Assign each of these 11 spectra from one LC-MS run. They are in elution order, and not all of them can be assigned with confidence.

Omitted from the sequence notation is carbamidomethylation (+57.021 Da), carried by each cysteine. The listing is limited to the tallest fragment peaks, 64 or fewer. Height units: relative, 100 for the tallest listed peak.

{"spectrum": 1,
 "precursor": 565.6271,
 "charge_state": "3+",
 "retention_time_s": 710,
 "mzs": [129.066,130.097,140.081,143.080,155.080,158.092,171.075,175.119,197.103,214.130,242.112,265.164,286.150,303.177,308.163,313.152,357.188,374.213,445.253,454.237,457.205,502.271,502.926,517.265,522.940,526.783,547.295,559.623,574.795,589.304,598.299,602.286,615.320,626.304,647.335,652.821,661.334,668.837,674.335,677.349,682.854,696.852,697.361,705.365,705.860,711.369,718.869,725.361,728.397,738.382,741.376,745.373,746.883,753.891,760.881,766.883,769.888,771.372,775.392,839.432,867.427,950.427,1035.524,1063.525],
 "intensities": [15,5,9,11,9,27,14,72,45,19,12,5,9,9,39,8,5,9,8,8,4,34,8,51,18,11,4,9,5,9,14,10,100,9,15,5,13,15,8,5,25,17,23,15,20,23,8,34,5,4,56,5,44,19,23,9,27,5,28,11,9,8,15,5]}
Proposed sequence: GAP[Oxidation]GERGRP[Oxidation]GLP[Oxidation]GAAGAR - 0.70 / something unlisted - 0.30
Matched peaks: y7 615.320, y1 175.119, y7^2 308.163, b16^2 725.361, y6 502.271, y16-NH3^2 775.392, y1-NH3 158.092, b15^2 isotope 697.361, b17^2 760.881, y8-NH3 711.369, RG internal 214.130, y16^3 522.940, b15^2 696.852, b2 129.066, y7-NH3 598.299, P[Oxidation]G internal 171.075, b14^2 661.334, b3 242.112, AA internal 143.080, y4 374.213, y3-NH3 286.150, p-H2O^3 559.623, y3 303.177, y5 445.253, P[Oxidation]GAA internal 313.152, y15-NH3^2 718.869, y8 728.397, y4-NH3 357.188, b14-NH3^2 652.821, b11-NH3 1063.525

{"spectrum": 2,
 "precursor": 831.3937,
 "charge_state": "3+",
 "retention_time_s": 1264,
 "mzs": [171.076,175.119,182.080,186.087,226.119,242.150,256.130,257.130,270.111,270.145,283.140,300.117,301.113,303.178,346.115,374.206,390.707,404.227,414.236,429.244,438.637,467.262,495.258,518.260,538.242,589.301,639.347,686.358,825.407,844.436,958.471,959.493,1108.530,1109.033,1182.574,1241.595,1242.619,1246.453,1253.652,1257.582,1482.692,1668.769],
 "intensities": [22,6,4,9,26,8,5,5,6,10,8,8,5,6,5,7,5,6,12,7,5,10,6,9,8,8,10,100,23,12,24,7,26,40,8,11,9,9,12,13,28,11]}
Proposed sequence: no reliable match

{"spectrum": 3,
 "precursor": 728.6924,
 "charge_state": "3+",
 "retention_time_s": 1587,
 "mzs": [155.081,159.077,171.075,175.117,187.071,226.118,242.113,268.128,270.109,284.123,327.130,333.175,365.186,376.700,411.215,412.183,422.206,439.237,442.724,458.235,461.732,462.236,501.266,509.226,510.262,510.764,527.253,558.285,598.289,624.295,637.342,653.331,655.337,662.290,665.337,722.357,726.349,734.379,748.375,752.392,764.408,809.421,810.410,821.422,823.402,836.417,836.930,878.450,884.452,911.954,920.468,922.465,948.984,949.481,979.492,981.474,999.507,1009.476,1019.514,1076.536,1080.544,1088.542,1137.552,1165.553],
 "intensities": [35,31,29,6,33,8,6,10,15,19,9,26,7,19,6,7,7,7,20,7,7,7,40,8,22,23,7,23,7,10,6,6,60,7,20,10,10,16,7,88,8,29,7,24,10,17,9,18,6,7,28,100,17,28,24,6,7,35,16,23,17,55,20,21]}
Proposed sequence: GETGPAGRPGEVGPP[Oxidation]GPPGPAGEK - 0.90
Formula: C93H146N28O33
Monoisotopic mass: 2183.0607 Da
Precursor mass error: -2.4 ppm
Backbone bonds with an ion: 16 of 23
Source protein: Collagen alpha-1(I) chain (COL1A1, P02452)
Taxon: Homo sapiens
Matched peaks: y10 922.465, y8 752.392, y7 655.337, y5 501.266, b11 1009.476, GP internal 155.081, b2 187.071, a2 159.077, y9 809.421, P[Oxidation]G internal 171.075, y20^2 920.468, y21^2 isotope 949.481, y3 333.175, y12 1076.536, y6 558.285, y11^2 isotope 510.764, y11^2 510.262, b13 1165.553, PGE internal 284.123, y8^2 376.700, y21^2 948.984, y18^2 836.417, y11 1019.514, y8-H2O 734.379, b3-H2O 270.109, b9 823.402, b8 726.349, GPP[Oxidation] internal 268.128, b4-H2O 327.130, GPA internal 226.118, y20-NH3^2 911.954, PP[Oxidation]GPP internal 462.236, y22^2 999.507, P[Oxidation]GPPG internal 422.206, y10^2 461.732, a11 981.474

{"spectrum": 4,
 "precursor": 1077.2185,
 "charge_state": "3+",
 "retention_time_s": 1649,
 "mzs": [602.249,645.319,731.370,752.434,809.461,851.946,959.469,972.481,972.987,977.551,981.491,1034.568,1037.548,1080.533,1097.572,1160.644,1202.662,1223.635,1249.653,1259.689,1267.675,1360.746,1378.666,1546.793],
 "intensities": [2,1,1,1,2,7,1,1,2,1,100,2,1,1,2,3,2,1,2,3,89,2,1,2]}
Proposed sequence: no confident match

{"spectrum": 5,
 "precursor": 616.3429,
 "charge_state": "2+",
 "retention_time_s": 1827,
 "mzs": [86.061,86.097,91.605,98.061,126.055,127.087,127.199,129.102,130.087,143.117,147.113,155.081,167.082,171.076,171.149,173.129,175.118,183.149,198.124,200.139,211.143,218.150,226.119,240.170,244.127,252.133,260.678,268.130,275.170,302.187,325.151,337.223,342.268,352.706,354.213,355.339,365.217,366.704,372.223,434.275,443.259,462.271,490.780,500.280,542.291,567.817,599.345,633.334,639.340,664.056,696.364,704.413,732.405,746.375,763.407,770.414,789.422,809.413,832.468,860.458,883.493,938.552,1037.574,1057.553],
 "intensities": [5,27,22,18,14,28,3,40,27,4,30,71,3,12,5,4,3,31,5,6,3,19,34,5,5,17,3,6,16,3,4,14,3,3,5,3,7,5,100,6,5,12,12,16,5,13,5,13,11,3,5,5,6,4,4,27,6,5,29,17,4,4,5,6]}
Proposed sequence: PPGPIGNVGAPGAK - 0.99
Formula: C55H90N16O16
Monoisotopic mass: 1230.6721 Da
Precursor mass error: -0.7 ppm
Backbone bonds with an ion: 12 of 13
Source protein: Collagen alpha-1(I) chain (COL1A1, P02452)
Taxon: Homo sapiens
Matched peaks: y4 372.223, PG internal 155.081, y1-H2O 129.102, GAP internal 226.119, PI-CO internal 183.149, y1 147.113, a10 832.468, PG-CO internal 127.087, y9 770.414, y1-NH3 130.087, immonium L/I 86.097, y2 218.150, b3 252.133, b10 860.458, y3 275.170, y6 500.280, b7 633.334, y13^2 567.817, b5 462.271, y11^2 490.780, PGPI internal 365.217, b9 789.422, a5 434.275, b8 732.405, y2-H2O 200.139, y12 1037.574, y8-NH3 696.364, y4-H2O 354.213, y5 443.259, y7 599.345, y10 883.493, PI internal 211.143

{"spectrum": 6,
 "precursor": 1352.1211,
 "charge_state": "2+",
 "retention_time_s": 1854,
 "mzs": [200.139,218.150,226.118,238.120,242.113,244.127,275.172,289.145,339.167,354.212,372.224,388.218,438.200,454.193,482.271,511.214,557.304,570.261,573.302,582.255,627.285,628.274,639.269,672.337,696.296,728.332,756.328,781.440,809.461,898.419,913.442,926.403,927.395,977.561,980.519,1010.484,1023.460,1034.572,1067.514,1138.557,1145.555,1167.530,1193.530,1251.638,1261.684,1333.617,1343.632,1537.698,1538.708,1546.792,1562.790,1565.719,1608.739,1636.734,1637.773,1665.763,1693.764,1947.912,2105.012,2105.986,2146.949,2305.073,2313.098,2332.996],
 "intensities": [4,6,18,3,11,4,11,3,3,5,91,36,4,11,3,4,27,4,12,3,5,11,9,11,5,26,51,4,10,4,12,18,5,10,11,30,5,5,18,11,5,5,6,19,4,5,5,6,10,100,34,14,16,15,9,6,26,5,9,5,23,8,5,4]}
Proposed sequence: GAP[Oxidation]GDRGEP[Oxidation]GPP[Oxidation]GPAGFAGPP[Oxidation]GADGQPGAK - 0.70 / something unlisted - 0.30
Matched peaks: y4 372.224, b8 756.328, y11 1010.484, y6 557.304, b19 1693.764, a8 728.332, b24 2146.949, QP internal 226.118, y12 1067.514, b10 926.403, a18 1608.739, b18 1636.734, b17 1565.719, y10 913.442, y3 275.172, b3 242.113, P[Oxidation]GDRGE internal 628.274, y13 1138.557, y7 672.337, PP[Oxidation]GAD internal 454.193, a17 isotope 1538.708, y2 218.150, a19 1665.763, a17 1537.698, b13 1193.530, y22 1947.912, y25^2 1145.555, p-NH3^2 1343.632, y4-H2O 354.212, b11 1023.460, b7 627.285, PP[Oxidation]GADG internal 511.214, b6 570.261, P[Oxidation]GPP[Oxidation]G internal 438.200, y2-H2O 200.139, P[Oxidation]GPA internal 339.167

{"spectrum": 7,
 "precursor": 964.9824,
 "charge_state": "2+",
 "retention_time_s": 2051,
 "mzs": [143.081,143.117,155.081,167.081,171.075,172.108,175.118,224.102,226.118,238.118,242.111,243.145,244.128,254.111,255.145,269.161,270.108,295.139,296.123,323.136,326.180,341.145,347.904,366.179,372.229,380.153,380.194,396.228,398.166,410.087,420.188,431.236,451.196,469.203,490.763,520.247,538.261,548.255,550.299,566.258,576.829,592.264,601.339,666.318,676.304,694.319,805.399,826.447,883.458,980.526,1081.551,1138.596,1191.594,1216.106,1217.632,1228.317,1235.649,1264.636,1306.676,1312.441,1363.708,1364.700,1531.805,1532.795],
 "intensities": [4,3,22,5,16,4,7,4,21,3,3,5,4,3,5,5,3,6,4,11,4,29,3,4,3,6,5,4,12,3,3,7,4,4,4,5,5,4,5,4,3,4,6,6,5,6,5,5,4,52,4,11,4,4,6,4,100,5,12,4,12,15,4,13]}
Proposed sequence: PGADGPAGAPGTPGPQGIAGQR - 0.99
Formula: C81H129N27O28
Monoisotopic mass: 1927.9500 Da
Precursor mass error: +0.1 ppm
Backbone bonds with an ion: 13 of 21
Source protein: Collagen alpha-1(I) chain (COL1A1, P02452)
Taxon: Homo sapiens
Matched peaks: y13 1235.649, y10 980.526, b4 341.145, b2 155.081, b3 226.118, y15 isotope 1364.700, y14 1306.676, y15 1363.708, b5 398.166, b4-H2O 323.136, y12 1138.596, y4 431.236, y1 175.118, y13-H2O 1217.632, b9 694.319, y6 601.339, a9 666.318, b5-H2O 380.153, PGPQ internal 380.194, b9-H2O 676.304, a7 538.261, y8 826.447, PGPQGI internal 550.299, y17 1531.805, b7 566.258, DGP internal 270.108

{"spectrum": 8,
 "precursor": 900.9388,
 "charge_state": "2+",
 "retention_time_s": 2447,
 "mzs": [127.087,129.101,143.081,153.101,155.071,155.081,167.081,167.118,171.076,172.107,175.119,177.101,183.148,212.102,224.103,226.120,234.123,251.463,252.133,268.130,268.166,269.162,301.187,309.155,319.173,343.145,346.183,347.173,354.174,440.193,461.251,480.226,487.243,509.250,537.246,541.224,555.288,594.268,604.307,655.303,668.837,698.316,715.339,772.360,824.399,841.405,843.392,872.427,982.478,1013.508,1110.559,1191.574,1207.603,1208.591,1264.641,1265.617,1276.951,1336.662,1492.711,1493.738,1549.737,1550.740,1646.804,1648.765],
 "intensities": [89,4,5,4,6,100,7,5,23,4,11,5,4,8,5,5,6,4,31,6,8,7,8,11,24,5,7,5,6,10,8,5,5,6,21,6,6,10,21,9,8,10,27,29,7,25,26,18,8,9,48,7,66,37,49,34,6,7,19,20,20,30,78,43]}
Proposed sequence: GPPGPMGPPGLAGPP[Oxidation]GESGR - 0.70 / something unlisted - 0.30
Matched peaks: b2 155.081, a2 127.087, y18 1646.804, y13 1207.603, y14 1264.641, y12 1110.559, b3 252.133, y17 isotope 1550.740, y8 772.360, y7 715.339, y9 843.392, y3 319.173, P[Oxidation]G internal 171.076, y13^2 604.307, b6 537.246, y17 1549.737, y16 1492.711, y19^2 872.427, y1 175.119, b4 309.155, PGPMG internal 440.193, y7-NH3 698.316, b7 594.268, y11 1013.508, PGL internal 268.166, PP[Oxidation]GESG internal 541.224, b3-H2O 234.123, GPP[Oxidation] internal 268.130, a6 509.250, PPGPM internal 480.226, AGP internal 226.120, GPMG internal 343.145, P[Oxidation]G-CO internal 143.081

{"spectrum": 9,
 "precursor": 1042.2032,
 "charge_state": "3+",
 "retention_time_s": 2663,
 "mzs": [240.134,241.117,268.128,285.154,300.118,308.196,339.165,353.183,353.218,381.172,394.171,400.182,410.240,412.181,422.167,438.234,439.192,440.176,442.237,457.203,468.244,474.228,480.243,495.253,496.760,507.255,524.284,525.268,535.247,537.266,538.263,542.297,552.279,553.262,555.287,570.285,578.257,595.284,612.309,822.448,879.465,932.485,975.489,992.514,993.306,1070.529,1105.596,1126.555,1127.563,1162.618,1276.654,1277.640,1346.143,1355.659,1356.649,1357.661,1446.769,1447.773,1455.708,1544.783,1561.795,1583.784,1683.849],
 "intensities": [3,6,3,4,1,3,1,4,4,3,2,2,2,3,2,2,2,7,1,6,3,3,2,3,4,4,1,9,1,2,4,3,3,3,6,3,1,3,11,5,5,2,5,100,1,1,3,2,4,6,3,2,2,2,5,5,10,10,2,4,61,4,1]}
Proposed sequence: unidentified

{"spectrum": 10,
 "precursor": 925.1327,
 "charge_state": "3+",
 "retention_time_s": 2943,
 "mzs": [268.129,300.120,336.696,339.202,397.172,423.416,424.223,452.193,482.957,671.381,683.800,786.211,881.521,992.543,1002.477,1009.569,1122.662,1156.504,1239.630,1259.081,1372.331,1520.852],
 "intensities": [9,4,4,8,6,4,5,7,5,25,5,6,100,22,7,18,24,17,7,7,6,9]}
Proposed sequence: GEAGHP[Oxidation]GPP[Oxidation]GPP[Oxidation]GPP[Oxidation]GEVIQPLPIQASR - 0.30 / something unlisted - 0.70
Matched peaks: y8 881.521, y6 671.381, y10 1122.662, y9-NH3 992.543, y9 1009.569, b13 1156.504, y14 1520.852, P[Oxidation]GP internal 268.129, IQP internal 339.202, b5 452.193, PP[Oxidation]GE internal 397.172, b15^2 683.800, P[Oxidation]GE internal 300.120

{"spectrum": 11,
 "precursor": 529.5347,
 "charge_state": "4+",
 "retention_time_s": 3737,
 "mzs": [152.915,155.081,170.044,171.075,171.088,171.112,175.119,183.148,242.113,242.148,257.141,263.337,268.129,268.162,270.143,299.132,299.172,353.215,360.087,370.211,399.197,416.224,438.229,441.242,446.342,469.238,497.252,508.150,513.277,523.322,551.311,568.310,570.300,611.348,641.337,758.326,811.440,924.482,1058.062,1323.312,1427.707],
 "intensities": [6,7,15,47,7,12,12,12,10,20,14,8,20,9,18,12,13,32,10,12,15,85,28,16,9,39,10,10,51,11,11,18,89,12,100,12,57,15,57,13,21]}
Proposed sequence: GLP[Oxidation]GVAGAVGEP[Oxidation]GPLGIAGPP[Oxidation]GAR - 0.35 / something unlisted - 0.65
Matched peaks: y7 641.337, y6 570.300, y4 416.224, p^2 1058.062, y9 811.440, y5 513.277, P[Oxidation]G internal 171.075, P[Oxidation]GVAGA internal 469.238, GIA internal 242.148, P[Oxidation]GP internal 268.129, b7 568.310, P[Oxidation]GV internal 270.143, y4-NH3 399.197, b11 924.482, y5^2 257.141, VAGA internal 299.172, b2 171.112, y1 175.119, P[Oxidation]GA internal 242.113, GP internal 155.081

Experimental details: This sample is of Homo sapiens origin. The study examines how intrinsic aging and photoaging change the proteomic composition of the human dermal extracellular matrix. Skin from six donors in two groups (likely young and aged) was sampled at the hip, the inner arm (sun-protected) and the forearm (sun-exposed). Each sample was split into sequential cellular, soluble ECM and insoluble ECM fractions, which were analysed separately. Conditions of this sample: material: skin, forearm (sun-exposed); extract: insoluble ECM fraction (CNBr digest). Cleavage enzyme: trypsin. Instrument: LTQ Orbitrap Velos, HCD.